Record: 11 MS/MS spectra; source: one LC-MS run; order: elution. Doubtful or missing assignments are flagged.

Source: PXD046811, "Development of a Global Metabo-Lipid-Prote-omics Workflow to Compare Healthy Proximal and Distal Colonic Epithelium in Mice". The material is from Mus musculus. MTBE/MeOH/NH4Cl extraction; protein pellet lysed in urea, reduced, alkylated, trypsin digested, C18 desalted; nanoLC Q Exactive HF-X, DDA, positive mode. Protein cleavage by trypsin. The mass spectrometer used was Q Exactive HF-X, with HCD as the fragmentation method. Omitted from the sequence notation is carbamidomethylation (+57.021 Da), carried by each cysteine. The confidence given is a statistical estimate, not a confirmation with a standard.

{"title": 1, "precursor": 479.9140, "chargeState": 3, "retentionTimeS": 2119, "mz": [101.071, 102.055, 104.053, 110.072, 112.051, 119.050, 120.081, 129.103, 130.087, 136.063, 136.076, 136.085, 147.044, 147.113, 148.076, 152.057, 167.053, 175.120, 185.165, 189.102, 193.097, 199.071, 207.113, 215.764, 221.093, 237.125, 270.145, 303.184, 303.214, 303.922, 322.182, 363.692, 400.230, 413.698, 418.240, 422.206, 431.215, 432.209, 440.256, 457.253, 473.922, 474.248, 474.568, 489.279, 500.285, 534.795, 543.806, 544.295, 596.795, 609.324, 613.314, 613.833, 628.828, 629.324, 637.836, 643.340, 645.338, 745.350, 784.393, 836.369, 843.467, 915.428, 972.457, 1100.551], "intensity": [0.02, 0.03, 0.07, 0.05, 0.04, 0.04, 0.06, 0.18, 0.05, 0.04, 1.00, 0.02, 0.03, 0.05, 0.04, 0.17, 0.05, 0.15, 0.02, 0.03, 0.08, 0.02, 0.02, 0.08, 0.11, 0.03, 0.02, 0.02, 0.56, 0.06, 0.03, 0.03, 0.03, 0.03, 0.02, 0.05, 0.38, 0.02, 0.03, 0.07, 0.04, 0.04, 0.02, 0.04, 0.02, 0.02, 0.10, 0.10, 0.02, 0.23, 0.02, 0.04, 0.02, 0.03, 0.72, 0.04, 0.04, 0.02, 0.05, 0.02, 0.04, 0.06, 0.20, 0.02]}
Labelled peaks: 175.120 y1 +R; 303.214 y2 +K; 418.240 y3 +D; 489.279 y4 +A; 843.467 y8; 500.285 y9 2+ +R; 543.806 y10 2+ +S; 609.324 y11 2+ +M; 637.836 y12 2+ +G; 221.093 b2 +YG; 836.369 b8; 400.230 y3-H2O; 534.795 y10-H2O 2+; 628.828 y12-H2O 2+; 629.324 y12-NH3 2+; 193.097 a2; 104.053 immonium M; 136.076 immonium Y
Candidate: YGMSRPGSIADKR
Confidence in the match: confident
Modified residues: none | Monoisotopic mass: 1436.7194 Da | Explained intensity: 56% | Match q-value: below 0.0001 | Measured neutral mass: 1436.720 Da | Order taken from the database: P6-S8

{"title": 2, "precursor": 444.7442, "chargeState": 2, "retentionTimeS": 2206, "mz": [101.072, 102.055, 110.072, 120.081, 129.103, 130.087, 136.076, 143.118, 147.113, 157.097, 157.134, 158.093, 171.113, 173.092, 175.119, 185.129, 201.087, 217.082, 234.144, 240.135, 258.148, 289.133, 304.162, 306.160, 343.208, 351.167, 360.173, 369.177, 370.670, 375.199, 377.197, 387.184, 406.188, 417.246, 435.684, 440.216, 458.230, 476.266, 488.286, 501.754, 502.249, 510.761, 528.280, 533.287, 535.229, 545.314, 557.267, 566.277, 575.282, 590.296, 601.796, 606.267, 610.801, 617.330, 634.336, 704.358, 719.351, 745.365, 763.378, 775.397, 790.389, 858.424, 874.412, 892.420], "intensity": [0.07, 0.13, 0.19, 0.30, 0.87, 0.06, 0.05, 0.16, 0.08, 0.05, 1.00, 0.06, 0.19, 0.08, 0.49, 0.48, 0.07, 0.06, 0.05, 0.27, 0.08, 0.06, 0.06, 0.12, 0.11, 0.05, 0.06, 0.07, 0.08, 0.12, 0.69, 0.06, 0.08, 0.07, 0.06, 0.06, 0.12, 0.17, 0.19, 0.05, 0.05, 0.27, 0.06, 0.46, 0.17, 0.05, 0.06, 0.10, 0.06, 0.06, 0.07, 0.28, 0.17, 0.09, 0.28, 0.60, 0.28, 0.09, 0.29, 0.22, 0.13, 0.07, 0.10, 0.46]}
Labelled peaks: 175.119 y1 +R; 304.162 y2 +E; 375.199 y3 +A; 488.286 y4 +I; 617.330 y5 +E; 704.358 y6 +S; 775.397 y7 +A; 185.129 b2 +LA; 158.093 y1-NH3; 157.134 a2; 102.055 immonium E
Candidate: LASEIAER
Confidence in the match: confident
Modified residues: none | Monoisotopic mass: 887.4712 Da | Explained intensity: 30% | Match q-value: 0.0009 | Measured neutral mass: 887.474 Da | Order taken from the database: none
Further peaks fit a co-eluting peptide: LAEKEETGVAMR/3 at m/z 445.23, with 306.160 y2; 377.197 y3; 476.266 y4; 533.287 y5; 634.336 y6; 763.378 y7; 858.424 b8; 892.420 y8

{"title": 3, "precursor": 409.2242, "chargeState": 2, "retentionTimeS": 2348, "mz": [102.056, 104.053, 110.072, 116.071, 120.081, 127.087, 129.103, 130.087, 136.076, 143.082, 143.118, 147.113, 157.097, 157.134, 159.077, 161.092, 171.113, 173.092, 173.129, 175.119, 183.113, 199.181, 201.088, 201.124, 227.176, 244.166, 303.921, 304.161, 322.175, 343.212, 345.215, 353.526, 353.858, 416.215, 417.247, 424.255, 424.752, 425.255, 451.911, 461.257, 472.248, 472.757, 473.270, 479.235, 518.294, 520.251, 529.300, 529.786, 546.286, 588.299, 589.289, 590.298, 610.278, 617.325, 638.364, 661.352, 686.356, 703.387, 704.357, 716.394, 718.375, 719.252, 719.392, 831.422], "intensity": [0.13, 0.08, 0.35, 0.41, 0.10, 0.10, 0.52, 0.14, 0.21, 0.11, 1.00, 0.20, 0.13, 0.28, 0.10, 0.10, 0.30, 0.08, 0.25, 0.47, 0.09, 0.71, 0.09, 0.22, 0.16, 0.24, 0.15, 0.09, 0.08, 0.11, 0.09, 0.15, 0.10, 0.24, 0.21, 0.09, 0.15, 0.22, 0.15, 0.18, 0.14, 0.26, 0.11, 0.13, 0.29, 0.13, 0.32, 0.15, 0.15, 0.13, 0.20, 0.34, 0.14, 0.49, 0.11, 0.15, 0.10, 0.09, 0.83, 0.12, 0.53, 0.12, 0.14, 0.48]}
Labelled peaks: 175.119 y1 +R; 304.161 y2 +E; 417.247 y3 +I; 546.286 y4 +E; 617.325 y5 +A; 704.357 y6 +S; 201.124 b2 +IS; 686.356 y6-H2O; 183.113 b2-H2O; 173.129 a2; 244.166 a3; 102.056 immonium E
Candidate: ISAEIER
Confidence in the match: probable
Competing matches: LSAEIER, unlikely
Modified residues: none | Monoisotopic mass: 816.4341 Da | Explained intensity: 23% | Measured neutral mass: 816.434 Da | Order taken from the database: none

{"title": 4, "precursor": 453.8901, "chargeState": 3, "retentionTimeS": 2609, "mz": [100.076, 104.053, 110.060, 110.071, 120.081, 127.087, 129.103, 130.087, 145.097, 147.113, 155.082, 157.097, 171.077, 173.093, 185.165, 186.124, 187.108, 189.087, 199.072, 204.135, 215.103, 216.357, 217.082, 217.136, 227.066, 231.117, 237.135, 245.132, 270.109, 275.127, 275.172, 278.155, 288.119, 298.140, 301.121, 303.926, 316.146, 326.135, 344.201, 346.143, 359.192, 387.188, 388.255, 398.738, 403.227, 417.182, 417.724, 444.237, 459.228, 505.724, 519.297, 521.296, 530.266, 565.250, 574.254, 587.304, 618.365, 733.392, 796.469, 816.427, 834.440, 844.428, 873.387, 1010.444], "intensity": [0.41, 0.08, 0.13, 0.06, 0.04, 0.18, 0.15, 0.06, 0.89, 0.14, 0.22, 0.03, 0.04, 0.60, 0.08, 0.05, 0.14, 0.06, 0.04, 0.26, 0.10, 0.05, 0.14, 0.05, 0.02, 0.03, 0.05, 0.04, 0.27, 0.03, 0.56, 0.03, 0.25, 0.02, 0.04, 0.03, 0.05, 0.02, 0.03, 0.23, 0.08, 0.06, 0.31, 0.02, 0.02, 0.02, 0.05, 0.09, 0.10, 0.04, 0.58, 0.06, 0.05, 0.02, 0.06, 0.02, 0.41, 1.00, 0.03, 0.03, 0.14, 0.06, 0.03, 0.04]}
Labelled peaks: 147.113 y1 +K; 278.155 y2 +M; 873.387 y7; 1010.444 y8 +H; 505.724 y8 2+; 574.254 y9 2+ +H; 129.103 y1-H2O; 130.087 y1-NH3; 565.250 y9-H2O 2+; 185.165 a2; 104.053 immonium M; 110.071 immonium H; 120.081 immonium F
Candidate: IVHHTSFEMMK
Confidence in the match: probable
Modified residues: none | Monoisotopic mass: 1358.6475 Da | Explained intensity: 9% | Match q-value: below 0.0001 | Measured neutral mass: 1358.648 Da | Order taken from the database: I1-V2, T5-M9

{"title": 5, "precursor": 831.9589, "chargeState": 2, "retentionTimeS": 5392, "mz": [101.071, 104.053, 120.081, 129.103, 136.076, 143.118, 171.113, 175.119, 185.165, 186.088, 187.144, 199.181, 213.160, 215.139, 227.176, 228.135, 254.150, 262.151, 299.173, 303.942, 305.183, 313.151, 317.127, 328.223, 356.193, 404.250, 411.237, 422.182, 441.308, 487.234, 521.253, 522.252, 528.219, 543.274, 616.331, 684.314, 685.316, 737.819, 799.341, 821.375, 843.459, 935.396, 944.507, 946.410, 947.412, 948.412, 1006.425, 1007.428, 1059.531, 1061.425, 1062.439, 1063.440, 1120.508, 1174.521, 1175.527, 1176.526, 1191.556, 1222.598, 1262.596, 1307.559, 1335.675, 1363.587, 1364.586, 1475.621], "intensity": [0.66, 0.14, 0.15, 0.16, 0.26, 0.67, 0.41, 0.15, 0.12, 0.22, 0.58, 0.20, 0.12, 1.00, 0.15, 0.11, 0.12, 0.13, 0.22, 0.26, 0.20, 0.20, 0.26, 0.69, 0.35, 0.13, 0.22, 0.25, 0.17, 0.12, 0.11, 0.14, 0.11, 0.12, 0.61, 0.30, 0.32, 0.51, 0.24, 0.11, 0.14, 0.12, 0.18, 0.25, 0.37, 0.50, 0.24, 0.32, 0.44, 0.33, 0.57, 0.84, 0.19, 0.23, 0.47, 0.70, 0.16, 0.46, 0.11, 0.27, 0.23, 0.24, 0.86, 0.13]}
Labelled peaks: 305.183 y3 +SAK; 404.250 y4 +V; 616.331 y6 +PD; 843.459 y8 +NL; 944.507 y9 +T; 1059.531 y10 +D; 1222.598 y11 +Y; 1335.675 y12 +L; 215.139 b2 +TI; 328.223 b3 +I; 441.308 b4 +L; 129.103 y1-H2O; 187.144 a2; 136.076 immonium Y
Candidate: TIILYDTNLPDVSAK
Confidence in the match: probable
Modified residues: none | Monoisotopic mass: 1661.8876 Da | Explained intensity: 27% | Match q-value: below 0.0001 | Measured neutral mass: 1661.903 Da | Order taken from the database: T1-I2, N8-L9, P10-D11, S13-K15
Further peaks fit a co-eluting peptide: AVQGMLDFDYVCSR/2 at m/z 830.88, with 171.113 b2; 175.119 y1; 262.151 y2; 299.173 b3; 356.193 b4; 422.182 y3; 487.234 b5; 521.253 y4; 684.314 y5; 799.341 y6; 946.410 y7; 1174.521 y9

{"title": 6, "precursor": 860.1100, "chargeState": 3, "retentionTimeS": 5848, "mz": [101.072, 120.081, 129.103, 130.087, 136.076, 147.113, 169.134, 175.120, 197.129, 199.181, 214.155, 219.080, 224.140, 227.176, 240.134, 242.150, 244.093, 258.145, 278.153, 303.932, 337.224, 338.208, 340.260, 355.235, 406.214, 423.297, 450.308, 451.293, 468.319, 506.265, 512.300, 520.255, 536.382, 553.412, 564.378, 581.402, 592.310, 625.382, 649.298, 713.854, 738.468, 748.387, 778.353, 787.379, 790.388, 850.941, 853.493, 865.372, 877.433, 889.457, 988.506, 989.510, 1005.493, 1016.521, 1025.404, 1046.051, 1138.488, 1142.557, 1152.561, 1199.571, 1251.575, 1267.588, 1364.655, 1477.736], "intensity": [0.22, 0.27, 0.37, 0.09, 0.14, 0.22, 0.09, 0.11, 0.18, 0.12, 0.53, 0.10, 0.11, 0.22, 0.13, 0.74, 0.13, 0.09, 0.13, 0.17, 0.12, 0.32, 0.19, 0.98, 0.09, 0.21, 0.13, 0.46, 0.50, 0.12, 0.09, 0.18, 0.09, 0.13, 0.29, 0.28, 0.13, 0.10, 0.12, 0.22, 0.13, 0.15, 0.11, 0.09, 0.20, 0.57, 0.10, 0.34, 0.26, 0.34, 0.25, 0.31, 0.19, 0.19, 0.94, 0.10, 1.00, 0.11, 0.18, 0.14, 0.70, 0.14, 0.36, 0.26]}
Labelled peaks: 175.120 y1 +R; 790.388 y6; 889.457 y7 +V; 258.145 b2 +EK; 240.134 b2-H2O; 101.072 immonium Q; 120.081 immonium F; 136.076 immonium Y
Candidate: EKPLALYAFSNNNQVVNQMLER
Confidence in the match: possible
Measured neutral mass: 2577.308 Da
Further peaks fit a co-eluting peptide: QLLLLLCSEENMQK/2 at m/z 859.95, with 147.113 y1; 242.150 b2; 355.235 b3; 406.214 y3; 468.319 b4; 520.255 y4; 581.402 b5; 649.298 y5; 865.372 y7; 1025.404 y8; 1138.488 y9; 1251.575 y10; 1364.655 y11; 1477.736 y12

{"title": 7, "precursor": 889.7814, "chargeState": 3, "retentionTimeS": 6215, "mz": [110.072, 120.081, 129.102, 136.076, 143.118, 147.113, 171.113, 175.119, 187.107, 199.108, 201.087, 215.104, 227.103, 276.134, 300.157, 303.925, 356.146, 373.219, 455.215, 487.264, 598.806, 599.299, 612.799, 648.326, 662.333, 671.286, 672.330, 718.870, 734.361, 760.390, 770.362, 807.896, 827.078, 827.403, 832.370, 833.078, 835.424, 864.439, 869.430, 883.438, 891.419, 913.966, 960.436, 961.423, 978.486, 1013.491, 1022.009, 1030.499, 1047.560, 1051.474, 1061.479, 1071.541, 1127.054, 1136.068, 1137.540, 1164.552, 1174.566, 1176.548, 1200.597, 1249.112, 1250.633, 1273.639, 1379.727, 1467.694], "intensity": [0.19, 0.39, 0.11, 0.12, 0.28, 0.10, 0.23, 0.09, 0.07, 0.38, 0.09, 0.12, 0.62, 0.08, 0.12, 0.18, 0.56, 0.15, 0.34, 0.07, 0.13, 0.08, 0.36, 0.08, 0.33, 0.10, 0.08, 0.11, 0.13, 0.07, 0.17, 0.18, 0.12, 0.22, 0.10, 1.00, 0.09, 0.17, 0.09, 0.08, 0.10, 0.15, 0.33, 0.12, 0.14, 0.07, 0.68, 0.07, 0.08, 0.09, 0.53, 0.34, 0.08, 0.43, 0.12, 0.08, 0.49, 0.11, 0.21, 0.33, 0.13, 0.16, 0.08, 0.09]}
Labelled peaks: 175.119 y1 +R; 373.219 y3 +PT; 487.264 y4 +N; 832.370 y7 +CGQ; 960.436 y9 +AG; 1061.479 y10 +T; 1174.566 y11 +L; 1273.639 y12 +V; 1467.694 y14 +GH; 734.361 y14 2+; 807.896 y15 2+ +F; 864.439 y16 2+ +I; 913.966 y17 2+ +V; 978.486 y18 2+ +E; 1022.009 y19 2+ +S; 1071.541 y20 2+ +V; 1136.068 y21 2+ +E; 1249.112 y23 2+ +PE; 833.078 y23 3+; 171.113 b2 +VA; 1013.491 y19-NH3 2+; 1127.054 y21-H2O 2+; 143.118 a2; 187.107 VS internal; 199.108 PT internal; 227.103 PE internal; 356.146 PEE internal; 455.215 PEEV internal; 671.286 PEEVSE internal; 110.072 immonium H; 120.081 immonium F
Candidate: VAPEEVSEVIFGHVLTAGCGQNPTR
Confidence in the match: confident
Modified residues: only the fixed ones | Monoisotopic mass: 2666.3122 Da | Explained intensity: 68% | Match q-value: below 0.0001 | Measured neutral mass: 2666.322 Da | Order taken from the database: V1-A2, P3-E4, G12-H13, A17-G18, C19-Q21, P23-T24

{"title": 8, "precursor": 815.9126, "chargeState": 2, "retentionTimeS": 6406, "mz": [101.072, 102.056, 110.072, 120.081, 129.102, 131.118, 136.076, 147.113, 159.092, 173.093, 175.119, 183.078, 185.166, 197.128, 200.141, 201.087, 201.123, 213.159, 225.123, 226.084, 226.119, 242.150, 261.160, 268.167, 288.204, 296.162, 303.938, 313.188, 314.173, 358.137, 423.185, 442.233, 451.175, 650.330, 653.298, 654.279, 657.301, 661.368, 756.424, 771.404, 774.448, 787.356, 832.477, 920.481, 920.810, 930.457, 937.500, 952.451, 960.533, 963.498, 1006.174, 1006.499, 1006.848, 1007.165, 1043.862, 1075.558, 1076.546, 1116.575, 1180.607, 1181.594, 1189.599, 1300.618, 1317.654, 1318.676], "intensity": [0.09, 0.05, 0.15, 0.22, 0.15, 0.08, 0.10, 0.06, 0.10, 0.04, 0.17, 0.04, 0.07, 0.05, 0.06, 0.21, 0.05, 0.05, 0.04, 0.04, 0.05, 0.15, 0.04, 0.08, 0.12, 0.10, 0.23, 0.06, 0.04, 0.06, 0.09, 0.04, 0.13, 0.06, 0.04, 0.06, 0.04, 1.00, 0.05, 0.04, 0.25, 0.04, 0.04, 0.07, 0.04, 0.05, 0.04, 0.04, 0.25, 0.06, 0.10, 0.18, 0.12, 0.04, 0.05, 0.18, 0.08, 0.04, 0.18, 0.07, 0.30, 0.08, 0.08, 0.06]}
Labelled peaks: 175.119 y1 +R; 288.204 y2 +L; 661.368 y5 +PFE; 774.448 y6 +L; 960.533 y7 +W; 1075.558 y8 +D; 1189.599 y9 +N; 1317.654 y10 +Q; 201.087 b2 +EA; 314.173 b3 +L; 442.233 b4 +Q; 1300.618 y10-NH3; 650.330 y10-H2O 2+; 183.078 b2-H2O; 296.162 b3-H2O; 653.298 b6-H2O; 654.279 b6-NH3; 952.451 b8-H2O; 102.056 a1; 173.093 a2; 242.150 LQ internal; 313.188 ALQ internal; 358.137 QND internal; 101.072 immonium Q; 120.081 immonium F; 159.092 immonium W
Candidate: EALQNDWLPFELR
Confidence in the match: confident
Modified residues: none | Monoisotopic mass: 1629.8151 Da | Explained intensity: 57% | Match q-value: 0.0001 | Measured neutral mass: 1629.811 Da | Order taken from the database: E1-A2, P9-E11

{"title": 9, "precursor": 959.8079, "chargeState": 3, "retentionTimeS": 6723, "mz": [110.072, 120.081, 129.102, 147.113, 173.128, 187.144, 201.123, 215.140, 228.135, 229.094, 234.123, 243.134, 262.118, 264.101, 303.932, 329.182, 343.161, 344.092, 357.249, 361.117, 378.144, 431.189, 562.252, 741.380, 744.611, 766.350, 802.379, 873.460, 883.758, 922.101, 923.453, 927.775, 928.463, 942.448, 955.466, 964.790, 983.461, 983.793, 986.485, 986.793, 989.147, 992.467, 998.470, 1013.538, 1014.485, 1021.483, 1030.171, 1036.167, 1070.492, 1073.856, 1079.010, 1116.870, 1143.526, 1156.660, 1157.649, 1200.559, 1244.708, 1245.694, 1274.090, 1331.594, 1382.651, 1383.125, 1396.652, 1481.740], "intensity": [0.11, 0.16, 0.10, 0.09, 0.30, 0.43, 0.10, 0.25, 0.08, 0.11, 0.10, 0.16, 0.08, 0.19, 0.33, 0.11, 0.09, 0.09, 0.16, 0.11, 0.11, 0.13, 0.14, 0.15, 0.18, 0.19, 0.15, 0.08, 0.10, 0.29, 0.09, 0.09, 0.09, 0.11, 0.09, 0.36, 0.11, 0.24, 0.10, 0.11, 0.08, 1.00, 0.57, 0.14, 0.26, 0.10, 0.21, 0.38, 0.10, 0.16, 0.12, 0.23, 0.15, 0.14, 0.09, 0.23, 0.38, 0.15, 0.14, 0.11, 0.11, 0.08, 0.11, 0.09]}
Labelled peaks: 147.113 y1 +K; 1013.538 y9; 1481.740 y13; 741.380 y13 2+; 766.350 b7; 1396.652 b13; 983.461 b18 2+; 129.102 y1-H2O; 992.467 b9-H2O; 110.072 immonium H; 120.081 immonium F
Candidate: THPSQSQPFADLSPEELTAVM[+15.9949]SFLTK
Confidence in the match: possible
Measured neutral mass: 2876.402 Da

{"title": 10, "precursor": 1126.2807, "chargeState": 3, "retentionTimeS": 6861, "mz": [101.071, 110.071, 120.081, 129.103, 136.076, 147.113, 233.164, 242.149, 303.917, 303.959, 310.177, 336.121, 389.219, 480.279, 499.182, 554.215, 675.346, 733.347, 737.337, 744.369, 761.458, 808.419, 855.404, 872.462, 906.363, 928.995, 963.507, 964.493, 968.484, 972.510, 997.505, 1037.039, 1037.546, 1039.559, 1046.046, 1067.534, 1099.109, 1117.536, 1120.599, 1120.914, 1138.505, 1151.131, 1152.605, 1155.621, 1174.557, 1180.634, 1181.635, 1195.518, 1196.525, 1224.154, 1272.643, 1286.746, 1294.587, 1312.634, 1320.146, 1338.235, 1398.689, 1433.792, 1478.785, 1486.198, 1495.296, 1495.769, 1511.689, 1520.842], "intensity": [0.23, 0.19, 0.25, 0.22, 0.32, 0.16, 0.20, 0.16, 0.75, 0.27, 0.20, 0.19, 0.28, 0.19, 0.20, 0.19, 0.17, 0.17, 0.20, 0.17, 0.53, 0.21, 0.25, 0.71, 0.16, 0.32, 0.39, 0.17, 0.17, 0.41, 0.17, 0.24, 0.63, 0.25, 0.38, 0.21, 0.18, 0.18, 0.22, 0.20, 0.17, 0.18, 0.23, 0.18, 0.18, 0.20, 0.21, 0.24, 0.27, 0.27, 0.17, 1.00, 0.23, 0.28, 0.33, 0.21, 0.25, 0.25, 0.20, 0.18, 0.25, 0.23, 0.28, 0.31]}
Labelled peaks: 147.113 y1 +K; 310.177 y2 +Y; 480.279 y4 +GI; 761.458 y7 +PAL; 1286.746 y12; 1433.792 y13 +F; 1520.842 y14 +S; 1099.109 y21 2+; 1224.154 y23 2+ +HL; 1039.559 y28 3+; 389.219 b3 +IFQ; 1067.534 b8; 1180.634 b9 +L; 1478.785 b13; 808.419 b14 2+ +H; 872.462 b15 2+ +Q; 928.995 b16 2+ +L; 972.510 b17 2+ +S; 1046.046 b18 2+ +F; 1151.131 b20 2+ +PL; 129.103 y1-H2O; 963.507 b17-H2O 2+; 1037.039 b18-H2O 2+; 1037.546 b18-NH3 2+; 233.164 a2; 1120.599 prec-NH3 3+; 242.149 QL internal; 101.071 immonium Q; 110.071 immonium H; 120.081 immonium F; 136.076 immonium Y; 1181.635 b9 isotope
Candidate: IFQWQNIHLAGGLHQLSFPLSVEPALGIYK
Confidence in the match: confident
Modified residues: none | Monoisotopic mass: 3375.8132 Da | Explained intensity: 57% | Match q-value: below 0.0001 | Measured neutral mass: 3375.820 Da | Order taken from the database: I1-F2, W4-I7, A10-L13, P19-L20, S21-E23, P24-L26, G27-I28

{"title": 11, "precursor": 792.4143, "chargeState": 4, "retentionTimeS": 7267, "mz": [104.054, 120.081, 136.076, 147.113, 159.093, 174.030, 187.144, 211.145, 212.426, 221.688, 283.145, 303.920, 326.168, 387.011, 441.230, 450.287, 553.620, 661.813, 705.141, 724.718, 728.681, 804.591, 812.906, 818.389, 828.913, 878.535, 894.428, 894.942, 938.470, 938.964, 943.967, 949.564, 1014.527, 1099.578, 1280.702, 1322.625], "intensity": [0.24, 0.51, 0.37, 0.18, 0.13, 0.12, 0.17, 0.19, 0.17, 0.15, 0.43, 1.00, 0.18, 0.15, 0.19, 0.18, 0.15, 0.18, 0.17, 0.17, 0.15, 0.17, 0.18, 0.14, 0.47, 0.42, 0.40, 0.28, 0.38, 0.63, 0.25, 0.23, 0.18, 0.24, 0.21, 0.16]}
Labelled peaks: 147.113 y1 +K; 878.535 y8; 949.564 y9 +A; 1280.702 y12 +ETT; 1099.578 b10; 828.913 b17 2+; 894.428 b18 2+ +M; 943.967 b19 2+ +V; 441.230 b4-NH3; 104.054 immonium M; 136.076 immonium Y
Candidate: DTLKRPDSSVPSSGTAGMVETTAYALLASLK
Confidence in the match: possible
Measured neutral mass: 3165.628 Da